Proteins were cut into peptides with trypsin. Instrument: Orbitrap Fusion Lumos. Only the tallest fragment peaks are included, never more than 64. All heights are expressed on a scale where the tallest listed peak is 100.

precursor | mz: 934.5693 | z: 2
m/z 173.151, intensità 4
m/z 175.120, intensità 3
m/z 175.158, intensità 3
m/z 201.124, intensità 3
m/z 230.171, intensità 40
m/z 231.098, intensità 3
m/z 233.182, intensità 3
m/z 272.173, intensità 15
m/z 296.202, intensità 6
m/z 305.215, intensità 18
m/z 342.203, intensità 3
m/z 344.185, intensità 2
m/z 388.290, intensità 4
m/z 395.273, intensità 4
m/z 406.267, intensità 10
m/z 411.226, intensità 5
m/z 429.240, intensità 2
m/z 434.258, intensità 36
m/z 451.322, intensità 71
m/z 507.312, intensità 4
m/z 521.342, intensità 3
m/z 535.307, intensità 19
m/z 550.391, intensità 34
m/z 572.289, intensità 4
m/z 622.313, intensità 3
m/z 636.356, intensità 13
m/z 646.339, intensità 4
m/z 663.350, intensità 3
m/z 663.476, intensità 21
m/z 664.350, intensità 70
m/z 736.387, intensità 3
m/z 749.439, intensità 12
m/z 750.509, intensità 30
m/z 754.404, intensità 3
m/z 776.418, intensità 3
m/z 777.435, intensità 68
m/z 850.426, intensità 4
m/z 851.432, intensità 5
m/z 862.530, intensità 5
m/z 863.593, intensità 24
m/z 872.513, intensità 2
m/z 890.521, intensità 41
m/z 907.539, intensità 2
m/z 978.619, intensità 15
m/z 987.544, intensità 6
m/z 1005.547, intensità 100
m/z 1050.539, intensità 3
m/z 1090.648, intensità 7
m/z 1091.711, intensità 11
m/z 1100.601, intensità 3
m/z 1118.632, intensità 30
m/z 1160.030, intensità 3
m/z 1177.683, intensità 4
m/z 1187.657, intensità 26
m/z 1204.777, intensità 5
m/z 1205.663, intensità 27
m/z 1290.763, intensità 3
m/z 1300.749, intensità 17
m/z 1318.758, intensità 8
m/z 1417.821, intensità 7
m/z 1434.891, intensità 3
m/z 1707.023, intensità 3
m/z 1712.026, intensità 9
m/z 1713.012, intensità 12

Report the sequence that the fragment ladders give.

With a charge of 2+, the precursor at m/z 934.5693 amounts to 1867.124 Da as a neutral molecule.

Here is the y series, read from the C-terminus and starting from water plus a proton (19.018):
y1 451.322: +432.304 = K(+304.21)
y2 550.391: +99.069 = V
y3 663.476: +113.085 = L/I
y4 750.509: +87.033 = S
y5 863.593: +113.084 = L/I
y6 978.619: +115.026 = D
y7 1091.711: +113.092 = L/I
y? 1434.891: +343.180 = a gap, left open
End of the y ladder to MH+: 433.24 = E with the terminal +304.21

b series read N-terminus first; origin at a proton (1.007):
b1 434.258: +433.251 = E with the terminal +304.21
b2 535.307: +101.049 = T
b3 664.350: +129.043 = E
b4 777.435: +113.085 = L/I
b5 890.521: +113.086 = L/I
b6 1005.547: +115.026 = D
b7 1118.632: +113.085 = L/I
b8 1205.663: +87.031 = S
b9 1318.758: +113.095 = L/I
b10 1417.821: +99.063 = V
Gap between the last b ion and the whole peptide (MH+, less water): 432.30 = K(+304.21)

The spectrum is assigned to [TMTpro]-ETELLDLSLVK[TMTpro], calculated mass 1867.116 Da. These steps cannot tell L from I.

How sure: 0.99
Peaks accounted for:
451.322	y1
550.391	y2
663.476	y3
750.509	y4
863.593	y5
978.619	y6
1091.711	y7
1434.891	y10
434.258	b1
535.307	b2
664.350	b3
777.435	b4
890.521	b5
1005.547	b6
1118.632	b7
1205.663	b8
1318.758	b9
1417.821	b10
646.339	b3-H2O
872.513	b5-H2O
987.544	b6-H2O
1187.657	b8-H2O
1300.749	b9-H2O
406.267	a1
507.312	a2
636.356	a3
749.439	a4
862.530	a5
201.124	int. LS
231.098	int. TE
342.203	int. LLD
344.185	int. TEL
305.215	cleaved tag